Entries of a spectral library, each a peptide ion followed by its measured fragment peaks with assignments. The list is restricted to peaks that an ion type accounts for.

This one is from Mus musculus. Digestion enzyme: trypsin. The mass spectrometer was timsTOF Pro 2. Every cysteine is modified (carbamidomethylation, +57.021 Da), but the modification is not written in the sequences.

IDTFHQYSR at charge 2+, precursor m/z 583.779
690.331 ... 100.0 (y_5)
553.270 ... 72.5 (y_4)
837.399 ... 38.0 (y_6)
1053.474 ... 37.0 (y_8)
345.666 ... 34.8 (y_5++)
938.447 ... 34.7 (y_7)
425.212 ... 31.9 (y_3)
527.238 ... 23.3 (y_8++)
469.726 ... 14.2 (y_7++)
518.234 ... 13.1 (y_8-H2O++)
536.246 ... 12.2 (y_4-NH3)
330.162 ... 12.1 (b_3)
673.305 ... 11.2 (y_5-NH3)
229.117 ... 11.2 (b_2)
419.201 ... 10.3 (y_6++)
586.297 ... 9.6 (a_5)
312.153 ... 9.4 (b_3-H2O)
1036.452 ... 8.1 (y_8-NH3)
535.260 ... 7.7 (y_4-H2O)
266.123 ... 6.9 (int. HQ)
413.190 ... 6.1 (int. FHQ)
614.290 ... 5.6 (b_5)
501.210 ... 5.1 (int. DTFH)
460.722 ... 5.0 (y_7-H2O++)
262.148 ... 4.9 (y_2)
921.421 ... 4.8 (y_7-NH3)
386.180 ... 4.8 (int. TFH)
285.132 ... 4.6 (int. FH)
742.346 ... 4.3 (b_6)
514.238 ... 4.1 (int. TFHQ)
1035.466 ... 4.0 (y_8-H2O)
575.270 ... 4.0 (parent-NH3++)
820.375 ... 3.2 (y_6-NH3)
Confidence: 99%